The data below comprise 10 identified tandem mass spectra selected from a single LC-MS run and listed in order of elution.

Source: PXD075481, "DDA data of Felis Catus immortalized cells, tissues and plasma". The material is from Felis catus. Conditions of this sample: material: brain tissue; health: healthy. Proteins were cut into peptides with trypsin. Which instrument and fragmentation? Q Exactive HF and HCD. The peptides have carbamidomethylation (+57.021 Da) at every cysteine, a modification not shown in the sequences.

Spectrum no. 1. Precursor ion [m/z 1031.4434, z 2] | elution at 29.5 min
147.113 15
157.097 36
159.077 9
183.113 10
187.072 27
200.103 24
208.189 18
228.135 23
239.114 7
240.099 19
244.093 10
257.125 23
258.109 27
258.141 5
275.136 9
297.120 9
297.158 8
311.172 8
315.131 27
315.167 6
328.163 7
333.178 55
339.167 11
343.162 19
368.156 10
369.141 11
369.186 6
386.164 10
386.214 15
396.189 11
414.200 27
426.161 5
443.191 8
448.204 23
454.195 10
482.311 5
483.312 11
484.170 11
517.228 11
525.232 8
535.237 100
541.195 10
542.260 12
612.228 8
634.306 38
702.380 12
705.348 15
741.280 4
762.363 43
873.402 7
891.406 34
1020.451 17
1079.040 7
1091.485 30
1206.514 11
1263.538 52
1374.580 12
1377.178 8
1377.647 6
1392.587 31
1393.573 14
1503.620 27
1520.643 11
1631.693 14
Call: GVADAQQEGDAEEGAVSDGEK (prob. 0.99)
Backbone bonds with an ion: 18 of 20 | Protein: A kinase-anchoring proteins AKAP-5 and AKAP-12 calmodulin (CaM)-binding domain-containing protein (AKAP12, A0ABI7Y1Y1) | Order taken from the database: G1-V2, G19-E20
Ion assignments: 147.11 y_1+, 157.10 b_2+, 159.08 AD-CO internal, 187.07 AD internal, 200.10 AQ internal, 228.14 b_3+, 240.10 QE-H2O internal, 244.09 GDA internal, 257.13 QQ internal, 258.11 QE internal, 315.13 DAQ internal, 315.17 y_3-H2O+, 328.16 AQQ internal, 333.18 y_3+, 343.16 b_4+, 396.19 b_5-H2O+, 414.20 b_5+, 443.19 DAQQ internal, 448.20 y_4+, 517.23 y_5-H2O+, 525.23 b_6-NH3+, 535.24 y_5+, 542.26 b_6+, 634.31 y_6+, 705.35 y_7+, 762.36 y_8+, 873.40 y_9-H2O+, 891.41 y_9+, 1020.45 y_10+, 1091.49 y_11+, 1206.51 y_12+, 1263.54 y_13+, 1374.58 y_14-H2O+, 1392.59 y_14+, 1503.62 y_15-NH3+, 1520.64 y_15+

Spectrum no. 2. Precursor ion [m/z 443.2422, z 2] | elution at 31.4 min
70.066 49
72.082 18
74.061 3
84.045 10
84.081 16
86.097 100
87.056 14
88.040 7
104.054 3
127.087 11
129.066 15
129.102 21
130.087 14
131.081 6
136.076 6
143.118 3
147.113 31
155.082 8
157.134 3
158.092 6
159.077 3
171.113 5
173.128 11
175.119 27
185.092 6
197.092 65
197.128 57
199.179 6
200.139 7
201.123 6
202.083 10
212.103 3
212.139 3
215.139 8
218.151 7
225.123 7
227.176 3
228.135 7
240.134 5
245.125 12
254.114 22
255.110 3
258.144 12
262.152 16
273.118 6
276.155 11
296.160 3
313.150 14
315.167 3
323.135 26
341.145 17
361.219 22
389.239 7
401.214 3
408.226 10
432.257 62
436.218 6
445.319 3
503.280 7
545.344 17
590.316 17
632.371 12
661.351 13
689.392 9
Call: (pyro)-QIASNLEK (prob. 0.99)
Backbone bonds with an ion: 6 of 7 | Protein: Myosin heavy chain 10 (MYH10, A0ABI7Z1Y0) | Order taken from the database: Q1-I2
Ion assignments: 84.05 a_1+, 84.08 Imm-K-NH3, 86.10 Imm-L/I, 87.06 Imm-N, 129.10 y_1-H2O+, 130.09 y_1-NH3+, 147.11 y_1+, 197.13 a_2+, 225.12 b_2+, 255.11 ASN-H2O internal, 258.14 y_2-H2O+, 273.12 ASN internal, 276.16 y_2+, 296.16 b_3+, 315.17 SNL internal, 389.24 y_3+, 503.28 y_4+, 590.32 y_5+, 661.35 y_6+

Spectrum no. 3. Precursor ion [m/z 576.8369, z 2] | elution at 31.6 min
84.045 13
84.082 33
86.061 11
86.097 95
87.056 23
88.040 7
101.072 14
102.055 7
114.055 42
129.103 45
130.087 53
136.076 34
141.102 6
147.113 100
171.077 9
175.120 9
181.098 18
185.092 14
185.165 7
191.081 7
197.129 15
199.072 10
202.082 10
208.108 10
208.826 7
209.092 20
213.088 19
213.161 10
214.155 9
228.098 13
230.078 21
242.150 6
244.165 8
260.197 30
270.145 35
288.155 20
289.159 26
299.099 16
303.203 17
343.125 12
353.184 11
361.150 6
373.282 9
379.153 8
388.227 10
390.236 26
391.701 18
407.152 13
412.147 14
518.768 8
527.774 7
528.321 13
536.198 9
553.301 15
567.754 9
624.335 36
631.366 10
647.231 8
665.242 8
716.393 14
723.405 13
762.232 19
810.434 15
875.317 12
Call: QLQALAPQGVK (prob. 0.90)
Backbone bonds with an ion: 4 of 10 | Protein: 5'-3' exonuclease PLD3 (PLD3, A0ABI8AN87) | Order taken from the database: Q1-L2, Q3-A6, P7-Q8, G9-V10
Ion assignments: 84.05 Imm-Q-NH3, 84.08 Imm-K-NH3, 86.10 Imm-L/I, 101.07 a_1+, 129.10 y_1-H2O+, 130.09 y_1-NH3+, 147.11 y_1+, 214.16 a_2+, 242.15 b_2+, 303.20 y_3+, 353.18 b_3-NH3+, 528.32 y_5+

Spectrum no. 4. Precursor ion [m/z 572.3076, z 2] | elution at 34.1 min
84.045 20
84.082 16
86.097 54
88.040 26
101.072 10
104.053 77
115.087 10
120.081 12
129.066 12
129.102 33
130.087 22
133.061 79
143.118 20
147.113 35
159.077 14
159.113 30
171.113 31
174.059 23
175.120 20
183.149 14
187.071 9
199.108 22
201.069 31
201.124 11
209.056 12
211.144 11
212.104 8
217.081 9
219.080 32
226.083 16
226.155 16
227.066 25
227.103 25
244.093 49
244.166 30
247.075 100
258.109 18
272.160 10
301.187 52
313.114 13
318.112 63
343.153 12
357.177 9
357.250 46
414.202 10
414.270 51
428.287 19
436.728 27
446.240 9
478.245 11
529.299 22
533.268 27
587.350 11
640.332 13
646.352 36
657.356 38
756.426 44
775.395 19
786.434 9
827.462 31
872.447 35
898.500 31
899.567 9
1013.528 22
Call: LGTPELSAAER (prob. 0.99)
Backbone bonds with an ion: 7 of 10 | Protein: Acetyl-CoA carboxylase 1 (ACACA, A0ABI8ACI9) | Order taken from the database: L1-G2, A8-E10
Ion assignments: 84.05 Imm-E-H2O, 86.10 Imm-L/I, 143.12 a_2+, 171.11 b_2+, 175.12 y_1+, 244.17 a_3+, 272.16 b_3+, 436.73 y_8++, 446.24 y_4+, 478.25 y_9-H2O++, 533.27 y_5+, 646.35 y_6+, 775.40 y_7+, 872.45 y_8+
Another precursor seems to contribute: MDAAVQDLGPK (2+, m/z 572.79): 147.11 y_1+, 247.08 b_2+, 301.19 y_3+, 318.11 b_3+, 414.27 y_4+, 529.30 y_5+, 657.36 y_6+, 756.43 y_7+, 827.46 y_8+, 898.50 y_9+, 1013.53 y_10+

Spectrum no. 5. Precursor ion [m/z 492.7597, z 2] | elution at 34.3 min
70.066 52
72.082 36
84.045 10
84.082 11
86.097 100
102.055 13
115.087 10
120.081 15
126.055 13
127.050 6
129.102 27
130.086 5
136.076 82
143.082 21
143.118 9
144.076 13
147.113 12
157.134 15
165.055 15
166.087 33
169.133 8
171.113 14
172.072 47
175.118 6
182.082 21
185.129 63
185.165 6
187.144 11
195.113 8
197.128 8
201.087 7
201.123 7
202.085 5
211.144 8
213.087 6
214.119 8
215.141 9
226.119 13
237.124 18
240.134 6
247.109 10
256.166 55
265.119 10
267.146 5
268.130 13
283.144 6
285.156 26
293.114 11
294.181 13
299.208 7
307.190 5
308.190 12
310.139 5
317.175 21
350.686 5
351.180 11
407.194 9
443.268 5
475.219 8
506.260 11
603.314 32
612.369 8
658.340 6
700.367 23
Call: NGLPPPDFK (prob. 0.99)
Backbone bonds with an ion: 6 of 8 | Protein: Kinesin motor domain-containing protein (KIF21A, A0ABI7Y9R2) | Order taken from the database: N1-G2, P6-D7
Ion assignments: 70.07 Imm-P, 84.08 Imm-K-NH3, 86.10 Imm-L/I, 120.08 Imm-F, 129.10 y_1-H2O+, 130.09 y_1-NH3+, 144.08 a_2+, 147.11 y_1+, 172.07 b_2+, 267.15 b_3-H2O+, 268.13 b_3-NH3+, 285.16 b_3+, 294.18 y_2+, 310.14 PPD internal, 350.69 y_6++, 407.19 PPPD internal, 506.26 y_4+, 603.31 y_5+, 700.37 y_6+

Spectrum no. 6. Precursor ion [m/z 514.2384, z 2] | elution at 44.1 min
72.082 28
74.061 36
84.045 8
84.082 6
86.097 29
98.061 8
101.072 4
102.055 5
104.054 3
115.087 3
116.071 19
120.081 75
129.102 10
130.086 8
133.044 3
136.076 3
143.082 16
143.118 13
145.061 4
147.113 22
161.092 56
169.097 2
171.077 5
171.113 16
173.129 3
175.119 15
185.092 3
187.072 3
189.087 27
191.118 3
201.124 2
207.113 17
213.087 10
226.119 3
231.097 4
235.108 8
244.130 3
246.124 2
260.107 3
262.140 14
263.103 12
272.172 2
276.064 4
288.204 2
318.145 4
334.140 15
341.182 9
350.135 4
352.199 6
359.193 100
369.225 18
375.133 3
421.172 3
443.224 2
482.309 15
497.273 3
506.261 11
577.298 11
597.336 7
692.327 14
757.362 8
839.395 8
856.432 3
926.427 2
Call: TSFDAFPDK (prob. 0.99)
Backbone bonds with an ion: 8 of 8 | Protein: Alpha-1,4 glucan phosphorylase (PYGM, A0ABI8AR59) | Order taken from the database: none
Ion assignments: 74.06 a_1+, 84.08 Imm-K-NH3, 120.08 Imm-F, 129.10 y_1-H2O+, 130.09 y_1-NH3+, 147.11 y_1+, 161.09 a_2+, 171.08 b_2-H2O+, 185.09 PD-CO internal, 187.07 DA internal, 189.09 b_2+, 207.11 SF-CO internal, 213.09 PD internal, 235.11 SF internal, 244.13 y_2-H2O+, 262.14 y_2+, 263.10 FD internal, 318.15 b_3-H2O+, 334.14 FDA internal, 341.18 y_3-H2O+, 350.14 SFD internal, 359.19 y_3+, 421.17 SFDA internal, 506.26 y_4+, 577.30 y_5+, 692.33 y_6+, 839.40 y_7+, 926.43 y_8+

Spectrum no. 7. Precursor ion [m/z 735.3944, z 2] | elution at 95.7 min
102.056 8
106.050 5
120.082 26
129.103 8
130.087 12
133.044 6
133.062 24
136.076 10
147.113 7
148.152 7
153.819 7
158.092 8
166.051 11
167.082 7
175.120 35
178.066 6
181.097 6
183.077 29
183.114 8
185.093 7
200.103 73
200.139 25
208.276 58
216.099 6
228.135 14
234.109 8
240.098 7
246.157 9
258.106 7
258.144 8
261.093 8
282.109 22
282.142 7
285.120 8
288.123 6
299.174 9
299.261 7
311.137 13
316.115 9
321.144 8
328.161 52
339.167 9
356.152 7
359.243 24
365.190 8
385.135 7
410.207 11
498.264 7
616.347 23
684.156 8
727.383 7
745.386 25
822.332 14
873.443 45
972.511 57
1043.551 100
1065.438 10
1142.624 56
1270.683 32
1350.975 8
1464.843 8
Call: AQQVAVQEQEIAR (prob. 0.99)
Backbone bonds with an ion: 10 of 12 | Protein: Flotillin (FLOT1, A0ABI8A189) | Order taken from the database: A1-Q2, Q9-E10
Ion assignments: 102.06 Imm-E, 158.09 y_1-NH3+, 175.12 y_1+, 183.08 b_2-NH3+, 200.10 b_2+, 200.14 QV-CO internal, 228.14 QV internal, 246.16 y_2+, 299.17 QVA internal, 311.14 b_3-NH3+, 328.16 b_3+, 359.24 y_3+, 410.21 b_4-NH3+, 498.26 b_5+, 616.35 y_5+, 727.38 y_6-H2O+, 745.39 y_6+, 873.44 y_7+, 972.51 y_8+, 1043.55 y_9+, 1142.62 y_10+, 1270.68 y_11+

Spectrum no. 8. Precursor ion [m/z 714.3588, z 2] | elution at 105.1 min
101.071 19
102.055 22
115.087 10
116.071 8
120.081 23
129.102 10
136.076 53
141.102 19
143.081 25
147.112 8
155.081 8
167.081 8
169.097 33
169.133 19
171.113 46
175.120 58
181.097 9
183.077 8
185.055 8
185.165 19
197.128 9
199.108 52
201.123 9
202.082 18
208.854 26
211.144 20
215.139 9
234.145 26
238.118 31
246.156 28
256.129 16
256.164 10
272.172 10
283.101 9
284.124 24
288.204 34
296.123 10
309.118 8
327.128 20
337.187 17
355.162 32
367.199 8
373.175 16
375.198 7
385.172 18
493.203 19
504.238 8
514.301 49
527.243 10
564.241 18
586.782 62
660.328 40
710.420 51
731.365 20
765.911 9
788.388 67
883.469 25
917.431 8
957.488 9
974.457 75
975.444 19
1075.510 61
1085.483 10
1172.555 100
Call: AALPTGEGAGVEEAR (prob. 0.99)
Backbone bonds with an ion: 12 of 14 | Protein: Amphiphysin (AMPH, A0ABI7X3D8) | Order taken from the database: G10-V11
Ion assignments: 102.06 Imm-E, 115.09 a_2+, 143.08 b_2+, 175.12 y_1+, 238.12 PTG-H2O internal, 246.16 y_2+, 256.13 PTG internal, 256.16 b_3+, 375.20 y_3+, 385.17 PTGE internal, 504.24 y_4+, 586.78 y_12++, 660.33 y_6+, 731.37 y_7+, 788.39 y_8+, 917.43 y_9+, 974.46 y_10+, 1075.51 y_11+, 1172.56 y_12+

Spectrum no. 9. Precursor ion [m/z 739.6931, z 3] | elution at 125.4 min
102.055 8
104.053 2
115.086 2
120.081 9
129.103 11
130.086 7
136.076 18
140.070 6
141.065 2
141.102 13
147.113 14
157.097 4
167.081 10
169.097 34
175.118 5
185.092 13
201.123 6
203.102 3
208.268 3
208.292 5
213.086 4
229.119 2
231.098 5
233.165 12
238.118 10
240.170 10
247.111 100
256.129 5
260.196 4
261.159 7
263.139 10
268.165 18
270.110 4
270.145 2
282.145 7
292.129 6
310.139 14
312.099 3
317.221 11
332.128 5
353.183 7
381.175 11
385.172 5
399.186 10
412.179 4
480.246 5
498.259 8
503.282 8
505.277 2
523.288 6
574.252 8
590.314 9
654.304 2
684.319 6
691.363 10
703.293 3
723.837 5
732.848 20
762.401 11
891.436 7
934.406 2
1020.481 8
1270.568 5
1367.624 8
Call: ETPAVPSAPPSYEEATSGEGLK (prob. 0.99)
Backbone bonds with an ion: 15 of 21 | Protein: Protein lifeguard 2 (FAIM2, A0ABI8A8N5) | Order taken from the database: E1-T2, P3-A4, P6-A8, S11-Y12, G18-E19
Ion assignments: 102.06 a_1+, 129.10 y_1-H2O+, 130.09 y_1-NH3+, 136.08 Imm-Y, 147.11 y_1+, 203.10 a_2+, 213.09 b_2-H2O+, 231.10 b_2+, 238.12 PSA-H2O internal, 256.13 PSA internal, 260.20 y_2+, 268.17 PAV internal, 270.15 TPA internal, 282.15 PPS internal, 310.14 b_3-H2O+, 317.22 y_3+, 353.18 PSAP internal, 381.18 b_4-H2O+, 399.19 b_4+, 480.25 b_5-H2O+, 498.26 b_5+, 503.28 y_5+, 523.29 PAVPSA internal, 574.25 PPSYE internal, 590.31 y_6+, 684.32 y_13++, 691.36 y_7+, 703.29 PPSYEE internal, 723.84 y_14-H2O++, 732.85 y_14++, 762.40 y_8+, 891.44 y_9+, 1020.48 y_10+, 1270.57 y_12+, 1367.62 y_13+

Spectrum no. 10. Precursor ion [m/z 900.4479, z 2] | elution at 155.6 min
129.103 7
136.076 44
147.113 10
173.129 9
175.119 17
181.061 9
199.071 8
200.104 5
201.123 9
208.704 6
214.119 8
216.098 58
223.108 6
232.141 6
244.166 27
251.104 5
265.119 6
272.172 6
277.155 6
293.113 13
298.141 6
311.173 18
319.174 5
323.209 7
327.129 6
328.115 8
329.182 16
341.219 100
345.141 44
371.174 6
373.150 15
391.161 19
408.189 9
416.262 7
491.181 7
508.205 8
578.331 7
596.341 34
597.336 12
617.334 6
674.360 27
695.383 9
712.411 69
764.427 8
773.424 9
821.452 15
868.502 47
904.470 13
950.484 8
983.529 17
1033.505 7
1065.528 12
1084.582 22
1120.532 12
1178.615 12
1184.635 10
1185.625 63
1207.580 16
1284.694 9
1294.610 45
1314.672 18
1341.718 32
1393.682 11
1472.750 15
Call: RSYVSSSEMVGGGLASGR (prob. 0.99)
Backbone bonds with an ion: 12 of 17 | Protein: Glial fibrillary acidic protein (GFAP, A0ABI7WV05) | Order taken from the database: R1-Y3, G12-A15
Ion assignments: 136.08 Imm-Y, 175.12 y_1+, 232.14 y_2+, 319.17 y_3+, 617.33 y_7+, 674.36 y_8+, 773.42 y_9+, 904.47 y_10+, 1033.51 y_11+, 1120.53 y_12+, 1207.58 y_13+, 1294.61 y_14+, 1393.68 y_15+
Another precursor seems to contribute: SQEYLLDEGPAPGTPPK (2+, m/z 899.95): 147.11 y_1+, 216.10 b_2+, 244.17 y_2+, 341.22 y_3+, 345.14 b_3+, 508.21 b_4+, 596.34 y_6+, 764.43 y_8+, 821.45 y_9+, 1065.53 y_11+, 1178.62 y_12+